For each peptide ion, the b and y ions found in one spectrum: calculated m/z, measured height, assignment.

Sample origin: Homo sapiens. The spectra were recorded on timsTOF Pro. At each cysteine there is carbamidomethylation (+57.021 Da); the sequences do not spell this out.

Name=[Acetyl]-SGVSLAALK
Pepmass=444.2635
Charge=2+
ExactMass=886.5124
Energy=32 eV
# m/z  rel_int  Ion
260.1969  461  y2
331.2340  416  y3
402.2711  422  y4
515.3552  355  y5
557.2930  133  b6
602.3872  999  y6
//

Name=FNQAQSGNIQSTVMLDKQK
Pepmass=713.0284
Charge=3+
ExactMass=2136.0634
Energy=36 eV
# m/z  rel_int  Ion
390.1772  743  b3
403.2664  612  y3
518.2933  519  y4
631.3774  465  y5
731.3901  983  y13^2
762.4178  697  y6
774.9061  999  y14^2
838.9354  674  y15^2
847.3693  318  b8
861.4863  263  y7
874.4540  527  y16^2
938.4833  666  y17^2
960.4534  713  b9
962.5339  627  y8
1049.5659  651  y9
1088.5120  596  b10
//

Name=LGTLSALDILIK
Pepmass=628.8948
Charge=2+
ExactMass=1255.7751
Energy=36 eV
# m/z  rel_int  Ion
272.1605  823  b3
373.2809  435  y3
385.2445  666  b4
486.3650  888  y4
543.3137  583  b6
601.3920  666  y5
714.4760  740  y6
785.5131  629  y7
872.5452  814  y8
884.5088  351  b9
985.6292  444  y9
1086.6769  999  y10
1143.6984  472  y11
//

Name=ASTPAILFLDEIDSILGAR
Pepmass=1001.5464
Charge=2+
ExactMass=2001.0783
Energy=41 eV
# m/z  rel_int  Ion
303.1775  354  y3
416.2616  659  y4
428.2140  364  b5
529.3456  485  y5
541.2980  539  b6
616.3777  999  y6
654.3821  956  b7
731.4046  189  y7
801.4505  301  b8
844.4887  601  y8
914.5346  378  b9
973.5313  475  y9
1029.5615  427  b10
1088.5582  383  y10
1158.6041  349  b11
1201.6423  252  y11
1348.7107  310  y12
1461.7948  354  y13
//

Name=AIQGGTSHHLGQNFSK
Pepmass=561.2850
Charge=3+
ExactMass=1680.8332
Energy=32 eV
# m/z  rel_int  Ion
234.1448  759  y2
248.1317  969  y4^2
370.2085  999  b4
381.2133  413  y3
465.7432  473  y8^2
623.3148  518  y5
656.8233  548  y12^2
680.3362  616  y6
685.3340  721  y13^2
749.3633  639  y14^2
793.4203  466  y7
889.4275  579  b9
930.4792  586  y8
1067.5381  360  y9
1154.5702  413  y10
//

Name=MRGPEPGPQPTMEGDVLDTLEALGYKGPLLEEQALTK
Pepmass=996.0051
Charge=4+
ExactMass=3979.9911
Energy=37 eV
# m/z  rel_int  Ion
475.7293  579  b9^2
571.2657  548  b5
574.7795  999  b11^2
640.2997  146  b12^2
704.8210  463  b13^2
725.3399  518  b7
773.9274  713  y14^2
790.8452  335  b15^2
830.4694  548  y15^2
840.3795  384  b16^2
865.9880  646  y16^2
896.9214  707  b17^2
930.5093  408  y17^2
950.4513  524  b9
954.4349  323  b18^2
1037.5752  469  y19^2
1095.0886  493  y20^2
1148.5518  512  b11
1151.6306  676  y21^2
1198.6677  317  y11
1218.0826  366  b23^2
1351.7103  542  y25^2
//

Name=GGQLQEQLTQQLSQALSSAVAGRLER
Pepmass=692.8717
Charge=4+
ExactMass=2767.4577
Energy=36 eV
# m/z  rel_int  Ion
243.1088  296  b3
304.1616  248  y2
436.2591  259  y8^2
484.2514  26  b5
523.2911  569  y10^2
579.8331  589  y11^2
613.2940  185  b6
615.3517  390  y12^2
679.3810  196  y13^2
701.4053  102  y6
722.8970  999  y14^2
741.3526  213  b7
779.4390  268  y15^2
843.4683  211  y16^2
854.4366  515  b8
907.4976  174  y17^2
955.4843  182  b9
958.0214  205  y18^2
958.5428  134  y9
1014.5635  293  y19^2
1045.5748  162  y10
1083.5430  100  b10
//

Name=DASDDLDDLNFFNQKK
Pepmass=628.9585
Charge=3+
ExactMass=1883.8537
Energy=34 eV
# m/z  rel_int  Ion
517.3093  803  y4
577.3036  999  y9^2
664.3777  536  y5
748.8726  896  y12^2
806.3861  979  y13^2
811.4461  443  y6
849.9021  711  y14^2
925.4890  391  y7
1268.6270  546  y10
//

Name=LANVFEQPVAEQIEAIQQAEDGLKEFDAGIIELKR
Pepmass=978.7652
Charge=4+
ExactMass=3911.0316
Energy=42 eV
# m/z  rel_int  Ion
299.1714  584  b3
398.2398  999  b4
658.4246  524  y5
674.3508  673  b6
802.4094  782  b7
916.9913  881  y16^2
1080.5684  940  y19^2
1237.1503  742  y22^2
1326.6688  910  b12
//

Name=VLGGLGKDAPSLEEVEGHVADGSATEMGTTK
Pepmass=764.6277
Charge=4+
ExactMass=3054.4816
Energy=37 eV
# m/z  rel_int  Ion
327.2027  229  b4
497.3082  449  b6
619.3430  500  b13^2
702.8248  601  y14^2
731.3356  612  y15^2
767.3604  428  y7
795.8569  556  y16^2
811.4672  586  b9
838.3975  209  y8
909.9124  586  y18^2
925.4295  229  y9
974.4337  999  y19^2
982.4510  260  y10
995.5520  280  b11
1097.4779  352  y11
1123.0181  270  y22^2
1168.5150  398  y12
1325.6368  484  b27^2
//

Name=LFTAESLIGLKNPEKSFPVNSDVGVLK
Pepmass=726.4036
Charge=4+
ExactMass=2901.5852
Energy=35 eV
# m/z  rel_int  Ion
261.1598  793  b2
416.2867  526  y4
515.3552  503  y5
587.8270  579  y11^2
630.3821  610  y6
649.3192  450  b6
717.4141  328  y7
808.4381  762  y15^2
929.5071  999  y17^2
930.5255  816  y9
1014.5599  450  y19^2
1027.5782  557  y10
1071.1019  549  y20^2
1127.6439  595  y21^2
1235.6813  480  y23^2
//

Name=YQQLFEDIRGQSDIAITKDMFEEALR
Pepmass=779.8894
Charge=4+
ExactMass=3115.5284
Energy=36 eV
# m/z  rel_int  Ion
359.2401  856  y3
420.1878  749  b3
488.2827  400  y4
533.2719  778  b4
569.7817  699  y9^2
617.3253  371  y5
620.3055  706  y10^2
676.8476  507  y11^2
680.3402  478  b5
712.3661  999  y12^2
764.3937  706  y6
809.3828  400  b6
895.4342  214  y7
924.4098  271  b7
962.4777  307  y17^2
1010.4612  285  y8
1138.5562  500  y9
1239.6038  407  y10
1292.6393  64  y22^2
//

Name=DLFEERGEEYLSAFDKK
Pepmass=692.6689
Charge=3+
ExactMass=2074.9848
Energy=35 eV
# m/z  rel_int  Ion
229.1183  502  b2
348.1898  817  y6^2
376.1867  458  b3
488.7222  532  b8^2
505.2293  389  b4
537.3031  192  y4
553.2435  217  b9^2
608.3402  512  y5
634.7751  551  b10^2
695.3723  521  y6
808.4564  256  y7
850.9099  468  y14^2
901.3994  344  b15^2
924.4442  999  y15^2
971.5197  418  y8
976.4371  256  b8
1105.4796  310  b9
1268.5430  207  b10
//

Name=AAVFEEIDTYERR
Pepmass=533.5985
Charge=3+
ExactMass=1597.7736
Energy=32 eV
# m/z  rel_int  Ion
331.2201  405  y2
362.6905  580  y5^2
460.2627  378  y3
541.2673  878  y8^2
605.7886  851  y9^2
679.3228  999  y10^2
724.3737  351  y5
728.8570  560  y11^2
764.3755  587  y12^2
839.4006  506  y6
952.4847  331  y7
1357.6383  331  y10
//